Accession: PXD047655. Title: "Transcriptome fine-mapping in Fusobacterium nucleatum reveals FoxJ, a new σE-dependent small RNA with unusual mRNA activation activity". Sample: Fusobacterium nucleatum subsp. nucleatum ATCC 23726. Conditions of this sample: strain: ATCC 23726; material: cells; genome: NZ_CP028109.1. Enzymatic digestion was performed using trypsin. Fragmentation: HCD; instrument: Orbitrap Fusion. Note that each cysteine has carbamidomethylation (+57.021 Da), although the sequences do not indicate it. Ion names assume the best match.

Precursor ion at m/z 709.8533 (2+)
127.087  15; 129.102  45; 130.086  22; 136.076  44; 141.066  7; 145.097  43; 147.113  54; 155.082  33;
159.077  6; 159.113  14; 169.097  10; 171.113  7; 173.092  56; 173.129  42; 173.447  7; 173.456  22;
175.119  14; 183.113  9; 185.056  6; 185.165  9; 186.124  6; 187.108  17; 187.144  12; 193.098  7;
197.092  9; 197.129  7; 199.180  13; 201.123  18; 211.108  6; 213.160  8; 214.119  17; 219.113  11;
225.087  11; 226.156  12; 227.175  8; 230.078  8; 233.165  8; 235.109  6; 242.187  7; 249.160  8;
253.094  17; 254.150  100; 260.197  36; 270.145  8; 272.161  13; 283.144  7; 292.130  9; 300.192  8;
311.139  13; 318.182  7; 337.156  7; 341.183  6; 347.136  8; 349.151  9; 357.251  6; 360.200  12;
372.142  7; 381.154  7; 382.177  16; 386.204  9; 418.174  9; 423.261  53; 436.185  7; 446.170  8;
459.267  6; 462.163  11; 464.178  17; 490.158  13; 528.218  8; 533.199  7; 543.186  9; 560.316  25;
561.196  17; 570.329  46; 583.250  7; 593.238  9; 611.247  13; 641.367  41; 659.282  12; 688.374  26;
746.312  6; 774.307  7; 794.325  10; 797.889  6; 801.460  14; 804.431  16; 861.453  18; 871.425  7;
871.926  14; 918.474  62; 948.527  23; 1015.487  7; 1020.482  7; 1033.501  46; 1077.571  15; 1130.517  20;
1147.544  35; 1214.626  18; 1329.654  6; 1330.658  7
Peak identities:
254.150  b3-H2O
918.474  y8
173.092  b2
147.113  y1
423.261  y3
1033.501  y9
570.329  y4
129.102  y1-H2O
136.076  imm Y
145.097  a2
173.129  internal TV-CO
641.367  y5
260.197  y2
1147.544  y10
155.082  b2-H2O
130.086  y1-NH3
1130.517  y10-NH3
201.123  internal TV
861.453  y7
214.119  internal VN
804.431  y6
382.177  internal YAF
272.161  b3
311.139  internal FY
219.113  internal AF
292.130  internal GYA
183.113  internal TV-H2O
386.204  b4
349.151  internal GGYA
230.078  internal NN(+0.98)
1330.658  y12-H2O isotope
242.187  y2-H2O
283.144  internal FY-CO
1329.654  y12-H2O
186.124  internal VN-CO
235.109  internal YA
Best candidate: ATVNN(+0.98)GGYAFYLK [99%]
Modified residues: deamidation on N5
Share of listed intensity explained: 59%
Bond coverage: 11 of 12
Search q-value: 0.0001
Organism: Fusobacterium nucleatum
Observed mass: 1417.692 Da
Residues the ladder does not order: A1-T2